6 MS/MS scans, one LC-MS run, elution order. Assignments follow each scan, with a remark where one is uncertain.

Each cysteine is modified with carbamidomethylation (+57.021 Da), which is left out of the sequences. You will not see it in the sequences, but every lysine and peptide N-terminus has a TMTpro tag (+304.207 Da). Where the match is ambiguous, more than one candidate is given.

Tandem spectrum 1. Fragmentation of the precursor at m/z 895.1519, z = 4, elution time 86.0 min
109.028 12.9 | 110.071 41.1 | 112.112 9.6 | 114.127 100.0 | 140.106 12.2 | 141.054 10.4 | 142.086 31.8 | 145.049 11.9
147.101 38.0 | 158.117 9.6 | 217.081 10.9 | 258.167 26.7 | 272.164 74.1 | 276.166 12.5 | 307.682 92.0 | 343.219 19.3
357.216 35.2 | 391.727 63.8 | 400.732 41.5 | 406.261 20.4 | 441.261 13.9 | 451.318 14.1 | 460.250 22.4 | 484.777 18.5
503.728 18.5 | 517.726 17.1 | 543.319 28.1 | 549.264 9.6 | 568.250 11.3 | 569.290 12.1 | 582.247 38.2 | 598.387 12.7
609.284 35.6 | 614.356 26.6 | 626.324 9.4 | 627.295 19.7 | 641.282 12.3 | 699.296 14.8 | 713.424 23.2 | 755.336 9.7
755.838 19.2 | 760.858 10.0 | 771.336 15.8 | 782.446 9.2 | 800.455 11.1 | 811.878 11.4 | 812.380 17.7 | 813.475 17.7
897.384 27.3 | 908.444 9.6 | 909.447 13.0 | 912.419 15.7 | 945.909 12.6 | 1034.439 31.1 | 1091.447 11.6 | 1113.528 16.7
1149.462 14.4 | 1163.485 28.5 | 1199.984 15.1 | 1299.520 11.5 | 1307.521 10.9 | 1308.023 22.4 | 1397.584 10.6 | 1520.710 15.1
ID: THAVSVSETDDYAEIIDEEDTY[+79.9663]TM[+15.9949]PSTR isolated at M+2
Probability correct: 0.40
Also possible: THAVSVSETDDY[+79.9663]AEIIDEEDTYTM[+15.9949]PSTR isolated at M+2 (0.20)
The peaks do not settle the modification site.
Assignments for the first candidate:
109.028 12.9 "?" | 110.071 41.1 "imm(H)" | 112.112 9.6 "?" | 114.127 100.0 "?" | 140.106 12.2 "?" | 141.054 10.4 "?" | 142.086 31.8 "?" | 145.049 11.9 "?"
147.101 38.0 "?" | 158.117 9.6 "?" | 217.081 10.9 "?" | 258.167 26.7 "?" | 272.164 74.1 "b(2)(2+)" | 276.166 12.5 "y(2)" | 307.682 92.0 "b(3)(2+)" | 343.219 19.3 "?"
357.216 35.2 "b(4)(2+)" | 391.727 63.8 "b(5)-H2O(2+)" | 400.732 41.5 "b(5)(2+)" | 406.261 20.4 "b(1)" | 441.261 13.9 "b(6)-H2O(2+)" | 451.318 14.1 "?" | 460.250 22.4 "y(4)" | 484.777 18.5 "b(7)-H2O(2+)"
503.728 18.5 "?" | 517.726 17.1 "?" | 543.319 28.1 "b(2)" | 549.264 9.6 "?" | 568.250 11.3 "?" | 569.290 12.1 "?" | 582.247 38.2 "?" | 598.387 12.7 "?"
609.284 35.6 "?" | 614.356 26.6 "b(3)" | 626.324 9.4 "?" | 627.295 19.7 "?" | 641.282 12.3 "?" | 699.296 14.8 "?" | 713.424 23.2 "b(4)" | 755.336 9.7 "?"
755.838 19.2 "?" | 760.858 10.0 "?" | 771.336 15.8 "?" | 782.446 9.2 "b(5)-H2O" | 800.455 11.1 "b(5)" | 811.878 11.4 "?" | 812.380 17.7 "?" | 813.475 17.7 "?"
897.384 27.3 "?" | 908.444 9.6 "?" | 909.447 13.0 "?" | 912.419 15.7 "?" | 945.909 12.6 "?" | 1034.439 31.1 "?" | 1091.447 11.6 "?" | 1113.528 16.7 "?"
1149.462 14.4 "?" | 1163.485 28.5 "?" | 1199.984 15.1 "?" | 1299.520 11.5 "?" | 1307.521 10.9 "?" | 1308.023 22.4 "?" | 1397.584 10.6 "?" | 1520.710 15.1 "?"

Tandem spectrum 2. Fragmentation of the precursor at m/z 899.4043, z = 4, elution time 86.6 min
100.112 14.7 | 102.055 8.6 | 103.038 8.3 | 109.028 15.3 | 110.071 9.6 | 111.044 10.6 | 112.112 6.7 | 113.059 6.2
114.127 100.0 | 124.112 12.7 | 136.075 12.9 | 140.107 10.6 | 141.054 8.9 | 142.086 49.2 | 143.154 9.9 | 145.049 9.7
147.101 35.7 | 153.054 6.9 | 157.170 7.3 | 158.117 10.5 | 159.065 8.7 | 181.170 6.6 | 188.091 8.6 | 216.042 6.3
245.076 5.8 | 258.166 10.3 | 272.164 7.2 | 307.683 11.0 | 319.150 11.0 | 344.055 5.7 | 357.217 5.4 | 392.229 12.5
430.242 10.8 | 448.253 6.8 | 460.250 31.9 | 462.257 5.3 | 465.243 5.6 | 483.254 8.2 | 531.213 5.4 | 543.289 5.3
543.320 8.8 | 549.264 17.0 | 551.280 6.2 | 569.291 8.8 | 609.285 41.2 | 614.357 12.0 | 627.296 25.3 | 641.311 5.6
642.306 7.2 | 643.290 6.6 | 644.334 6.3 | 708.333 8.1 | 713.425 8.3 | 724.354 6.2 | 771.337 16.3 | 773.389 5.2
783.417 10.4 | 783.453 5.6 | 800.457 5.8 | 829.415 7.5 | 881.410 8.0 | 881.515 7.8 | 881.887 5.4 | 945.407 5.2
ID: none found

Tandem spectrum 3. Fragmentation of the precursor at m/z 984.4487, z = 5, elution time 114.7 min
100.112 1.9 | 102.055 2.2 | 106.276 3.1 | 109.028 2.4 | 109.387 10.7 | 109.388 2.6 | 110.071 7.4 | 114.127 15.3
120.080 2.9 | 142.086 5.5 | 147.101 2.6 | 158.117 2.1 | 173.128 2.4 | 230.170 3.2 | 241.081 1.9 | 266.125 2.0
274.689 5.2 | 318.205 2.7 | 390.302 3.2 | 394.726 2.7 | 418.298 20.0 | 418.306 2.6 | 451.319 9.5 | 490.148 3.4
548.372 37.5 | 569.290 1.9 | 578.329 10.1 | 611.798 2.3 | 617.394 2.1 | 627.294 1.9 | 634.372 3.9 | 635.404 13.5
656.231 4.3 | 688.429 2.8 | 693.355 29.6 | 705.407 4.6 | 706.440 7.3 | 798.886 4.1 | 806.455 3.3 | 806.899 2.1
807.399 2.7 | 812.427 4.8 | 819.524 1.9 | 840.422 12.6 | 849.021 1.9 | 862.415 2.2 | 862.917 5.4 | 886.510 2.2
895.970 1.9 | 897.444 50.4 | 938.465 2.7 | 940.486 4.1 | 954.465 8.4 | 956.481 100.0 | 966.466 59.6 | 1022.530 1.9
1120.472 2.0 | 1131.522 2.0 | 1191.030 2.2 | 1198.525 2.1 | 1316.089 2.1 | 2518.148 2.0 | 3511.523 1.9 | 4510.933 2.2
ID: ESLATSEM[+15.9949]SAFHQPGPCEDPSCLTHGDYY[+79.9663]DNLSLASPK isolated at M+2
Probability correct: 0.20
Also possible: ESLATSEM[+15.9949]SAFHQPGPCEDPSCLTHGDY[+79.9663]YDNLSLASPK isolated at M+2 (0.15); ESLATSEM[+15.9949]SAFHQPGPCEDPSCLTHGDYYDNLS[+79.9663]LASPK isolated at M+2 (0.05); ESLATSEM[+15.9949]S[+79.9663]AFHQPGPCEDPSCLTHGDYYDNLSLASPK isolated at M+2 (0.05)
The peaks do not settle the modification site.
Assignments for the first candidate:
100.112 1.9 "?" | 102.055 2.2 "imm(E)" | 106.276 3.1 "?" | 109.028 2.4 "?" | 109.387 10.7 "?" | 109.388 2.6 "?" | 110.071 7.4 "imm(H)" | 114.127 15.3 "?"
120.080 2.9 "imm(F)" | 142.086 5.5 "?" | 147.101 2.6 "?" | 158.117 2.1 "?" | 173.128 2.4 "?" | 230.170 3.2 "?" | 241.081 1.9 "?" | 266.125 2.0 "?"
274.689 5.2 "y(2)(2+)" | 318.205 2.7 "y(3)(2+)" | 390.302 3.2 "?" | 394.726 2.7 "?" | 418.298 20.0 "?" | 418.306 2.6 "?" | 451.319 9.5 "y(1)" | 490.148 3.4 "?"
548.372 37.5 "y(2)" | 569.290 1.9 "?" | 578.329 10.1 "?" | 611.798 2.3 "?" | 617.394 2.1 "y(3)-H2O" | 627.294 1.9 "?" | 634.372 3.9 "b(3)" | 635.404 13.5 "y(3)"
656.231 4.3 "PGPCED internal" | 688.429 2.8 "y(4)-H2O" | 693.355 29.6 "?" | 705.407 4.6 "b(4)" | 706.440 7.3 "y(4)" | 798.886 4.1 "?" | 806.455 3.3 "b(5)" | 806.899 2.1 "?"
807.399 2.7 "?" | 812.427 4.8 "?" | 819.524 1.9 "y(5)" | 840.422 12.6 "?" | 849.021 1.9 "?" | 862.415 2.2 "?" | 862.917 5.4 "?" | 886.510 2.2 "?"
895.970 1.9 "?" | 897.444 50.4 "?" | 938.465 2.7 "?" | 940.486 4.1 "?" | 954.465 8.4 "?" | 956.481 100.0 "?" | 966.466 59.6 "?" | 1022.530 1.9 "b(7)"
1120.472 2.0 "?" | 1131.522 2.0 "?" | 1191.030 2.2 "?" | 1198.525 2.1 "?" | 1316.089 2.1 "?" | 2518.148 2.0 "?" | 3511.523 1.9 "?" | 4510.933 2.2 "?"

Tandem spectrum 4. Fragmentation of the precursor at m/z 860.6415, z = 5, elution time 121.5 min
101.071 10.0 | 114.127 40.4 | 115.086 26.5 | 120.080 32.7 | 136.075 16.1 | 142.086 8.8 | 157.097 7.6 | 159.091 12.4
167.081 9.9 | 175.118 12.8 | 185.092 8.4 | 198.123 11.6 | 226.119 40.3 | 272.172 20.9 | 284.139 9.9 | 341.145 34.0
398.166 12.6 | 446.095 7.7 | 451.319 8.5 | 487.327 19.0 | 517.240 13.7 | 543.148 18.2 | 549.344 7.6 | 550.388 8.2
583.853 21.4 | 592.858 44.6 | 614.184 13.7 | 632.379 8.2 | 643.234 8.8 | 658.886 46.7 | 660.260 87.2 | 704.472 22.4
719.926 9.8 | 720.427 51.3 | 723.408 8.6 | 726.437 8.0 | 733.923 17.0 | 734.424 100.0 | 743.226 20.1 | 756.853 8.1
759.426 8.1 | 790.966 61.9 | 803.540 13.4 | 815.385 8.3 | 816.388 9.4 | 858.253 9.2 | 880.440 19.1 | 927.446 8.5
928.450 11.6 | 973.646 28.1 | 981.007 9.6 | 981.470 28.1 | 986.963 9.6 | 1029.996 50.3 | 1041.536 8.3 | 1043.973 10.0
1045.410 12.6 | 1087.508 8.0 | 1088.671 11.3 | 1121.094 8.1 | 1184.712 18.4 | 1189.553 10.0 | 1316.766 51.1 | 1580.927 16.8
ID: KSVSSSPWLPQDGFDPSDY[+79.9663]AEPMDAVVKPR isolated at M+1
Probability correct: 0.98
Modified residues: phosphorylation on Y19; From protein: Rho GTPase-activating protein 35 (ARHGAP35, Q9NRY4)
Assignments:
101.071 10.0 "imm(Q)" | 114.127 40.4 "?" | 115.086 26.5 "?" | 120.080 32.7 "imm(F)" | 136.075 16.1 "imm(Y)" | 142.086 8.8 "?" | 157.097 7.6 "SP-CO internal" | 159.091 12.4 "imm(W)"
167.081 9.9 "SP-H2O internal" | 175.118 12.8 "y(1)" | 185.092 8.4 "SP internal" | 198.123 11.6 "PQ-CO internal" | 226.119 40.3 "PQ internal" | 272.172 20.9 "y(2)" | 284.139 9.9 "PW internal" | 341.145 34.0 "PQD internal"
398.166 12.6 "PQDG internal" | 446.095 7.7 "SDY[+79.9663] internal" | 451.319 8.5 "?" | 487.327 19.0 "y(6)(2+)" | 517.240 13.7 "?" | 543.148 18.2 "PSDY[+79.9663] internal" | 549.344 7.6 "b(5)(2+)" | 550.388 8.2 "?"
583.853 21.4 "b(6)-H2O(2+)" | 592.858 44.6 "b(6)(2+)" | 614.184 13.7 "PSDY[+79.9663]A internal" | 632.379 8.2 "b(7)-H2O(2+)" | 643.234 8.8 "?" | 658.886 46.7 "y(9)(2+)" | 660.260 87.2 "PQDGFD internal" | 704.472 22.4 "y(3)"
719.926 9.8 "?" | 720.427 51.3 "?" | 723.408 8.6 "y(10)(2+)" | 726.437 8.0 "?" | 733.923 17.0 "?" | 734.424 100.0 "b(8)(2+)" | 743.226 20.1 "PSDY[+79.9663]AE internal" | 756.853 8.1 "?"
759.426 8.1 "?" | 790.966 61.9 "b(9)(2+)" | 803.540 13.4 "y(4)" | 815.385 8.3 "?" | 816.388 9.4 "?" | 858.253 9.2 "?" | 880.440 19.1 "y(12)(2+)" | 927.446 8.5 "?"
928.450 11.6 "?" | 973.646 28.1 "y(6)" | 981.007 9.6 "?" | 981.470 28.1 "y(14)(2+)" | 986.963 9.6 "?" | 1029.996 50.3 "y(15)(2+)" | 1041.536 8.3 "?" | 1043.973 10.0 "?"
1045.410 12.6 "?" | 1087.508 8.0 "y(16)(2+)" | 1088.671 11.3 "y(7)" | 1121.094 8.1 "?" | 1184.712 18.4 "b(6)" | 1189.553 10.0 "y(18)(2+)" | 1316.766 51.1 "y(9)" | 1580.927 16.8 "b(9)"

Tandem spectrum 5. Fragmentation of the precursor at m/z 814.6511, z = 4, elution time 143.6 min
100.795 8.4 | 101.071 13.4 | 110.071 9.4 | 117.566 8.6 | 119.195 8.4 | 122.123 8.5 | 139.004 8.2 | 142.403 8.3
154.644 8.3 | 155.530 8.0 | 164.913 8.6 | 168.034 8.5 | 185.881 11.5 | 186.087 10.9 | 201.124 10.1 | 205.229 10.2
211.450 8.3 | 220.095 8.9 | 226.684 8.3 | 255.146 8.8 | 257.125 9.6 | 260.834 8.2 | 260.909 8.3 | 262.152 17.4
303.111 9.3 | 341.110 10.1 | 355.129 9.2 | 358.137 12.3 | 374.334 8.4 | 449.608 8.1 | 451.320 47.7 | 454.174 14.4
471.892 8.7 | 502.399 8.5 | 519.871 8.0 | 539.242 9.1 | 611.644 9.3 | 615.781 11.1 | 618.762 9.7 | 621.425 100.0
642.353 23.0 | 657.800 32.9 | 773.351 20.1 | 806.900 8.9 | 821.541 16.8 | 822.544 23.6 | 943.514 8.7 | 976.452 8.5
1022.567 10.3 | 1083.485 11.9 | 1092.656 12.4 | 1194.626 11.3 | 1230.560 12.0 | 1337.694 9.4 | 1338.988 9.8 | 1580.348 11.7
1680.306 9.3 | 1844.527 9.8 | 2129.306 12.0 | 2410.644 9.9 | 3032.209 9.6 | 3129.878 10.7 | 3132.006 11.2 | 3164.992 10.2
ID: AHEPTY[+79.9663]FTVDCAEAGQGDVSIGIK isolated at M+2
Probability correct: 0.90
Modified residues: phosphorylation on Y6; From protein: Filamin-A (FLNA, P21333)
Assignments:
100.795 8.4 "?" | 101.071 13.4 "imm(Q)" | 110.071 9.4 "imm(H)" | 117.566 8.6 "?" | 119.195 8.4 "?" | 122.123 8.5 "?" | 139.004 8.2 "?" | 142.403 8.3 "?"
154.644 8.3 "?" | 155.530 8.0 "?" | 164.913 8.6 "?" | 168.034 8.5 "?" | 185.881 11.5 "?" | 186.087 10.9 "?" | 201.124 10.1 "?" | 205.229 10.2 "?"
211.450 8.3 "?" | 220.095 8.9 "?" | 226.684 8.3 "?" | 255.146 8.8 "?" | 257.125 9.6 "AGQ internal" | 260.834 8.2 "?" | 260.909 8.3 "?" | 262.152 17.4 "?"
303.111 9.3 "?" | 341.110 10.1 "?" | 355.129 9.2 "?" | 358.137 12.3 "GQGD internal" | 374.334 8.4 "?" | 449.608 8.1 "?" | 451.320 47.7 "y(1)" | 454.174 14.4 "?"
471.892 8.7 "?" | 502.399 8.5 "?" | 519.871 8.0 "?" | 539.242 9.1 "?" | 611.644 9.3 "?" | 615.781 11.1 "b(7)(2+)" | 618.762 9.7 "?" | 621.425 100.0 "y(3)"
642.353 23.0 "b(3)" | 657.800 32.9 "?" | 773.351 20.1 "b(10)(2+)" | 806.900 8.9 "?" | 821.541 16.8 "y(5)" | 822.544 23.6 "y(5) M+1" | 943.514 8.7 "?" | 976.452 8.5 "?"
1022.567 10.3 "?" | 1083.485 11.9 "b(6)" | 1092.656 12.4 "y(8)" | 1194.626 11.3 "?" | 1230.560 12.0 "b(7)" | 1337.694 9.4 "?" | 1338.988 9.8 "?" | 1580.348 11.7 "?"
1680.306 9.3 "?" | 1844.527 9.8 "?" | 2129.306 12.0 "?" | 2410.644 9.9 "?" | 3032.209 9.6 "?" | 3129.878 10.7 "?" | 3132.006 11.2 "?" | 3164.992 10.2 "?"

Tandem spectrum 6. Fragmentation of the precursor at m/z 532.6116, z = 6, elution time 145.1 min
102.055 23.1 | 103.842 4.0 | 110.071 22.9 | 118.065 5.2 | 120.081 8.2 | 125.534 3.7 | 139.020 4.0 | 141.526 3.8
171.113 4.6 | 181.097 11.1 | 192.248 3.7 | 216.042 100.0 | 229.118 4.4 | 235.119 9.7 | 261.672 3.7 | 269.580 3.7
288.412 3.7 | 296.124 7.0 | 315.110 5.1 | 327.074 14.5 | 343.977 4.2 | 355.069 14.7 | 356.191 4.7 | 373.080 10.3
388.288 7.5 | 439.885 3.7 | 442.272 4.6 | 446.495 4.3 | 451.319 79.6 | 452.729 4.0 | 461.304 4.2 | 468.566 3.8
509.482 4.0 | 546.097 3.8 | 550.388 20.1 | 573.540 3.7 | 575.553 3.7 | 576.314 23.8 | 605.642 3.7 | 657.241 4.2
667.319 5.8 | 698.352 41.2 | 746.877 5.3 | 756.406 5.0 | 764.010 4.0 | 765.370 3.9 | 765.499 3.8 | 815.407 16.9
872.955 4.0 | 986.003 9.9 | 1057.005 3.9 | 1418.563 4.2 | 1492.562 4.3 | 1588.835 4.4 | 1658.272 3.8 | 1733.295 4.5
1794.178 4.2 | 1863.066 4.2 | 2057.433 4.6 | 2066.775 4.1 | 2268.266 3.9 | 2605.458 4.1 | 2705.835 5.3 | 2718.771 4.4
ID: HGETFTFRDPHLLDPTVEY[+79.9663]VK isolated at M+1
Probability correct: 0.85
Modified residues: phosphorylation on Y19; From protein: Breast cancer anti-estrogen resistance protein 3 (BCAR3, O75815)
Assignments:
102.055 23.1 "imm(E)" | 103.842 4.0 "?" | 110.071 22.9 "imm(H)" | 118.065 5.2 "?" | 120.081 8.2 "imm(F)" | 125.534 3.7 "?" | 139.020 4.0 "?" | 141.526 3.8 "?"
171.113 4.6 "?" | 181.097 11.1 "?" | 192.248 3.7 "?" | 216.042 100.0 "imm(Y(ph))" | 229.118 4.4 "?" | 235.119 9.7 "?" | 261.672 3.7 "?" | 269.580 3.7 "?"
288.412 3.7 "?" | 296.124 7.0 "?" | 315.110 5.1 "?" | 327.074 14.5 "?" | 343.977 4.2 "?" | 355.069 14.7 "?" | 356.191 4.7 "b(4)-H2O(2+)" | 373.080 10.3 "?"
388.288 7.5 "?" | 439.885 3.7 "?" | 442.272 4.6 "b(1)" | 446.495 4.3 "?" | 451.319 79.6 "y(1)" | 452.729 4.0 "y(4)-H2O(2+)" | 461.304 4.2 "?" | 468.566 3.8 "?"
509.482 4.0 "?" | 546.097 3.8 "?" | 550.388 20.1 "y(2)" | 573.540 3.7 "?" | 575.553 3.7 "?" | 576.314 23.8 "PHLLD internal" | 605.642 3.7 "?" | 657.241 4.2 "?"
667.319 5.8 "?" | 698.352 41.2 "b(9)(2+)" | 746.877 5.3 "b(10)(2+)" | 756.406 5.0 "?" | 764.010 4.0 "?" | 765.370 3.9 "?" | 765.499 3.8 "?" | 815.407 16.9 "b(11)(2+)"
872.955 4.0 "?" | 986.003 9.9 "b(14)(2+)" | 1057.005 3.9 "?" | 1418.563 4.2 "?" | 1492.562 4.3 "?" | 1588.835 4.4 "?" | 1658.272 3.8 "?" | 1733.295 4.5 "?"
1794.178 4.2 "?" | 1863.066 4.2 "?" | 2057.433 4.6 "?" | 2066.775 4.1 "?" | 2268.266 3.9 "?" | 2605.458 4.1 "?" | 2705.835 5.3 "?" | 2718.771 4.4 "?"

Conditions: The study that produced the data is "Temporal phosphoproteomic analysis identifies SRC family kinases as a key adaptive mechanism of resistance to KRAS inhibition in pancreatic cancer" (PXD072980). Organism: Homo sapiens. The study asks how KRAS-mutant pancreatic cancer cells adapt to (K)RAS inhibitors, using temporal phosphotyrosine profiling after treatment of cell lines and patient-derived models. Treatment time points are multiplexed with TMT, so each run holds several conditions of one model. Sample conditions: strain: SW1990; material: pancreatic cancer cells. Protease: trypsin. Instrument used: Orbitrap Exploris 480. Fragmentation used: HCD.